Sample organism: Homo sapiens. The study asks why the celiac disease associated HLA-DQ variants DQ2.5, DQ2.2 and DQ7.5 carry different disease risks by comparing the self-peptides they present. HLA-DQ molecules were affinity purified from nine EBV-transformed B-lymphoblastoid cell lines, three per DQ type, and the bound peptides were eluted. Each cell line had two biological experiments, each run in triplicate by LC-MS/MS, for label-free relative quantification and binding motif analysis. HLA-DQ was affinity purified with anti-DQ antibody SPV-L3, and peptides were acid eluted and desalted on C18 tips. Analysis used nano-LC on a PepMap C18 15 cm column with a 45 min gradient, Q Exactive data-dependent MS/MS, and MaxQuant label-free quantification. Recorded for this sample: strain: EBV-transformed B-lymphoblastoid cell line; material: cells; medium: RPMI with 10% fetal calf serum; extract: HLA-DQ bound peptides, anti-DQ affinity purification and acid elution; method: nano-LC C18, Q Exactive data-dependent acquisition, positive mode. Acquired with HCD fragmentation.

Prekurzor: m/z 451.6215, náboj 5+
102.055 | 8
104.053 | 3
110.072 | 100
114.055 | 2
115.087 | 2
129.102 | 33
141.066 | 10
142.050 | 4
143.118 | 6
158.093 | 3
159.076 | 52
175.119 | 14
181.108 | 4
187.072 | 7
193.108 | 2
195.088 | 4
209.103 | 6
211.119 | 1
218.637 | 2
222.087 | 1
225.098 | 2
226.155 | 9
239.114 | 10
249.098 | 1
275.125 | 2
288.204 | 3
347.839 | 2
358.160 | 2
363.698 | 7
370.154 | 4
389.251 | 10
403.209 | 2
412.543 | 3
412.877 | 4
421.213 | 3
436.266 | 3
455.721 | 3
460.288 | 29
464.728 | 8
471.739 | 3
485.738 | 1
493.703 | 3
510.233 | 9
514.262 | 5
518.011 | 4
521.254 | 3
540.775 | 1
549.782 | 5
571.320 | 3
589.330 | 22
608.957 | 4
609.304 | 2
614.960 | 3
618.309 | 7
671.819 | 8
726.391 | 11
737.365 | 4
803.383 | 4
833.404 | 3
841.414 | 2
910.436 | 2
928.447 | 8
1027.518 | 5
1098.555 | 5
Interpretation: DAPKTHMTHHAVSDHEATLR
Assignment confidence: 99%
PTMs: none
Formula: C94H148N32O31S
Monoisotopic mass: 2253.0709 Da
Error: +0.1 ppm
Neutral mass: 2253.071 Da
Ions assigned: 102.055 (immonium E) | 104.053 (immonium M) | 110.072 (immonium H) | 158.093 (y1-NH3) | 159.076 (a2) | 175.119 (y1) | 181.108 (int. HA-CO) | 187.072 (b2) | 209.103 (int. HA) | 211.119 (int. TH-CO) | 226.155 (int. PK) | 239.114 (int. TH) | 275.125 (int. HH) | 288.204 (y2) | 363.698 (y6++) | 370.154 (int. THM) | 389.251 (y3) | 412.543 (y11+++) | 412.877 (y11+++ isotope) | 421.213 (y7++) | 455.721 (y8-H2O++) | 460.288 (y4) | 464.728 (y8++) | 514.262 (y9++) | 540.775 (y10-H2O++) | 549.782 (y10++) | 571.320 (y5-H2O) | 589.330 (y5) | 609.304 (y11-H2O++) | 614.960 (y16+++) | 618.309 (y11++) | 726.391 (y6) | 737.365 (y13++) | 841.414 (y7) | 910.436 (y8-H2O) | 928.447 (y8) | 1027.518 (y9) | 1098.555 (y10)